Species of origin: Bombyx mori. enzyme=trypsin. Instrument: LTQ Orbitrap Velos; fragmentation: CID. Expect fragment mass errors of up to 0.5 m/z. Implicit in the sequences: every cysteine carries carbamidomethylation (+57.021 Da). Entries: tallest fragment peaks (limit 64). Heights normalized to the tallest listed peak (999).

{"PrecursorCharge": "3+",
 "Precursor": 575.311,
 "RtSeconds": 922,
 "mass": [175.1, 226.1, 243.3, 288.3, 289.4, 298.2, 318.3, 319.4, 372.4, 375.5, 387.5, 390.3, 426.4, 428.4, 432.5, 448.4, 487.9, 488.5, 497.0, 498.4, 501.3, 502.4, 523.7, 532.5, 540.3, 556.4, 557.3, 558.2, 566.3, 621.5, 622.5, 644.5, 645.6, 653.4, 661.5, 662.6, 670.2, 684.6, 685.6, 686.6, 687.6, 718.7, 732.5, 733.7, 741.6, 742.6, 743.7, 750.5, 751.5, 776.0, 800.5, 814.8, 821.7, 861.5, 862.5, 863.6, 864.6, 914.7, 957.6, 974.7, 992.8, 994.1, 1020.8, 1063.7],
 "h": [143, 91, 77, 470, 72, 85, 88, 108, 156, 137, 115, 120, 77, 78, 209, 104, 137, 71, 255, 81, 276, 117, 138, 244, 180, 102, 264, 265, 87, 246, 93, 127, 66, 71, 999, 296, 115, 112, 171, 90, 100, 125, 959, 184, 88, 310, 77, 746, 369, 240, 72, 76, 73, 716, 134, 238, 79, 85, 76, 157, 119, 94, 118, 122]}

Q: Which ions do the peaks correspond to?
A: y1 +R 175.1; y2 +I 288.3; y3 +V 387.5; y4 +N 501.3; y5 +C 661.5; y6 +A 732.5; y7 +E 861.5; y13++ 741.6; b2 +NK 243.3; b5 +PEA 540.3; b6++ +P 319.4; b7 +L 750.5; b8 +L 863.6; b8++ 432.5; b9++ +E 497.0; b10 +A 1063.7; b10++ 532.5; y8-NH3 957.6; b2-NH3 226.1; y8++ or b9-H2O++ 487.9; y8 or b9-H2O 974.7; y4 13C 502.4; y5 13C 662.6; y6 13C 733.7; b7 13C 751.5; y7 13C 862.5; b8 13C 864.6

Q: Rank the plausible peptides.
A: NKPEAPLLEACNVIR [0.99]

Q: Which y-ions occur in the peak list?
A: y1, y2, y3, y4, y5, y6, y7 and y13.

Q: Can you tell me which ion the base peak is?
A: At m/z 661.5 the ion is y5, which denotes the last 5 residues (CNVIR), charge 1+.